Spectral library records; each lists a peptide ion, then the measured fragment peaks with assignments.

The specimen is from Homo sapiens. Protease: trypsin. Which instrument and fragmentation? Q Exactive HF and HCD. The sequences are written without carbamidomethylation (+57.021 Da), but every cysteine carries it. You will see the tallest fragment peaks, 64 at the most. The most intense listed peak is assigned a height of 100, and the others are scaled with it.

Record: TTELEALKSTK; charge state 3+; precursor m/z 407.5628
129.10 78 y1-H2O
130.09 100 y1-NH3
136.08 7
140.07 8
141.07 9
147.11 25 y1
157.10 29
157.13 8
175.11 60 a2
185.09 22 b2-H2O
187.15 8
197.13 39
201.09 7 EA internal
203.10 72 b2
207.77 55
215.14 80 EL-CO internal
225.12 12 EL-H2O internal
231.10 51 TE internal
243.13 28 EL internal
248.16 9 y2
302.26 21
302.30 29
314.17 13 LEA internal
322.19 14
324.21 14 y6²⁺
335.19 54 y3
344.18 7 TEL internal
354.17 25
379.72 13 y7-H2O²⁺
386.88 28
388.73 22 y7²⁺
425.20 9
427.26 8 LEAL internal
445.27 56 y8²⁺
446.27 12 y4-NH3
463.29 31 y4
500.79 60 y9-H2O²⁺
509.80 24 y9²⁺
510.29 22
529.00 7
529.29 6
560.32 25 y10²⁺
576.37 30 y5
591.27 6
647.41 73 y6
758.44 10 y7-H2O
776.45 81 y7
889.54 44 y8
Chance of being right: 99%

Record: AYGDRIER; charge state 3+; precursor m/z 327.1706
120.08 1
127.05 1
129.10 27
129.11 2 Imm-R
130.09 2
136.08 85 Imm-Y
143.12 6
147.11 7
158.09 2 y1-NH3
166.06 1
171.11 2
175.12 23 y1
187.11 2
207.11 33 a2
207.13 2
226.16 2
253.17 7
259.08 1
270.19 8 RI internal
276.17 1
278.66 2 y4-NH3²⁺
287.18 24 y4²⁺
292.17 2
302.26 8
302.30 18
304.16 6 y2
310.18 4
329.16 5 GDR internal
333.69 2
336.18 2 y5-NH3²⁺
344.69 2 y5²⁺
355.28 5
357.68 2
364.69 2
365.19 2
373.20 100 y6²⁺
383.28 18
411.23 2
417.25 8 y3
421.26 1
439.71 4
442.24 2 GDRI internal
446.22 6 y7-NH3²⁺
450.29 1
454.73 57 y7²⁺
504.24 2
514.31 1
522.25 2
523.26 3
543.29 2
556.32 2 y4-NH3
569.25 1
571.28 7
586.25 2
587.26 3
589.29 2
650.35 2
651.36 2
671.35 2 y5-NH3
679.38 2
715.36 2
728.37 6 y6-NH3
734.35 2
752.35 2
Chance of being right: 99%

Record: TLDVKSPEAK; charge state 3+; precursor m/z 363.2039
125.07 4
127.09 3
129.10 75 y1-H2O
130.09 13 y1-NH3
147.11 12 y1
169.13 5
183.11 5
187.11 32
187.14 100 a2
200.14 5 y2-H2O
201.12 5 y2-NH3
207.78 33
215.14 6 b2
218.15 55 y2
228.17 4 VK internal
251.05 7
257.98 4
298.14 7 PEA internal
302.26 8
302.30 23
329.18 8 y3-H2O
330.19 8 y6²⁺
347.19 5 y3
360.63 4
366.21 15
379.72 16 y7²⁺
430.73 18
437.24 16 y8²⁺
444.24 26 y4
464.59 3
488.24 37
493.78 6 y9²⁺
513.27 5 y5-H2O
514.26 4
531.28 36 y5
629.28 6
659.37 27 y6
660.36 4
758.32 7
Chance of being right: 99%

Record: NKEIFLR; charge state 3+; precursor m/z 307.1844
120.08 100 Imm-F
129.10 11
156.11 3
158.09 5 y1-NH3
175.12 40 y1
199.62 3
207.78 27
209.09 3
226.12 4 b2-NH3
229.14 3
233.17 4
240.14 2
243.15 5 b2
268.13 2
271.18 9 y2-NH3
286.14 3
288.20 82 y2
302.30 19
337.15 5
354.18 8 b3-H2O
355.16 3 b3-NH3
372.19 20 b3
381.21 3
391.21 2
399.23 3
408.24 3
435.27 47 y3
467.26 4 b4-H2O
485.27 10 b4
515.33 3
548.36 4 y4
790.24 2
Chance of being right: 99%

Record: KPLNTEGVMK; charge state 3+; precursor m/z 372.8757
120.08 21
127.09 6
129.07 5
129.10 100 y1-H2O
130.09 19 y1-NH3
136.08 4
147.11 30 y1
155.08 4
169.06 6
173.13 14
175.12 18
187.11 5
197.13 4
199.11 4
201.12 26
207.62 4
226.12 13
226.16 20 b2
240.13 10
243.16 4
244.13 4
244.17 32
258.15 6
260.20 4
278.15 23 y2
285.01 4
286.01 5
287.01 4
301.15 5
301.19 22
302.27 34
302.32 7
314.73 5
315.71 11
321.23 5 b3-H2O
355.07 4
356.07 11
357.07 14
388.22 47
389.23 11
401.23 5
401.29 16
414.24 25
429.23 4
429.73 6
434.25 27 y4
436.26 4 b4-NH3
465.75 4
486.26 4
487.29 19
500.36 33
502.25 5
515.25 5
517.34 15
520.77 6
531.30 12
554.33 5 b5
602.32 15
607.32 5
628.33 24
629.33 5
632.35 4
702.37 4
704.40 4
Chance of being right: 99%